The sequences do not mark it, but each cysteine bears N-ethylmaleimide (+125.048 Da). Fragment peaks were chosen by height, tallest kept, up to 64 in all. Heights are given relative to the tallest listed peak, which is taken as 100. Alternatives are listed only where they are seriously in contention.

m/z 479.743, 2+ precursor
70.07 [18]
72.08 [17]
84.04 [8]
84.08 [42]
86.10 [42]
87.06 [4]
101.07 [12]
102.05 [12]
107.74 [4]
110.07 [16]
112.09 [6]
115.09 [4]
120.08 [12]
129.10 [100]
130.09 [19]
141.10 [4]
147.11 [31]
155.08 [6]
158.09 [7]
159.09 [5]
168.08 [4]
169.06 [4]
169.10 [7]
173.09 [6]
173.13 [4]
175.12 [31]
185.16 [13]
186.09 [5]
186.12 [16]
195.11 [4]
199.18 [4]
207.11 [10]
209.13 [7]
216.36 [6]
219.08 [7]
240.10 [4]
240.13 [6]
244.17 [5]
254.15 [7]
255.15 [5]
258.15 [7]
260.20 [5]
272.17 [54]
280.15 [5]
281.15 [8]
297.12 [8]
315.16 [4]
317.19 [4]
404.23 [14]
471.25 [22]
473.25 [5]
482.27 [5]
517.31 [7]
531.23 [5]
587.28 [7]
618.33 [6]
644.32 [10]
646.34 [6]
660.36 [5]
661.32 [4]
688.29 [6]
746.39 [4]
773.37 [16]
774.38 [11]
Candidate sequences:
* GKEIQCR (75%)
Labelled peaks:
m/z 175.12: y1
m/z 531.23: y3
m/z 644.32: y4
m/z 773.37: y5
m/z 186.12: b2
m/z 315.16: b3
m/z 158.09: y1-NH3
m/z 169.10: b2-NH3
m/z 84.04: Imm-E-H2O
m/z 84.08: Imm-K-NH3
m/z 86.10: Imm-L/I
m/z 101.07: Imm-Q
m/z 102.05: Imm-E
m/z 112.09: Imm-R-NH3

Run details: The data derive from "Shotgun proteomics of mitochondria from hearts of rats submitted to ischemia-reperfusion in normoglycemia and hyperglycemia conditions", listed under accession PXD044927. Sample origin: Rattus norvegicus. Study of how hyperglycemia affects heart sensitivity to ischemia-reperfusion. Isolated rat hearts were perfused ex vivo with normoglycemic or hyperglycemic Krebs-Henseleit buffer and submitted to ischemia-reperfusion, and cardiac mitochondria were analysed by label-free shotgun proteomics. Sample conditions: material: cardiac mitochondria; treatment: ex vivo ischemia-reperfusion; medium: hyperglycemic Krebs-Henseleit buffer. Proteolysis: trypsin. Measured on Q Exactive HF.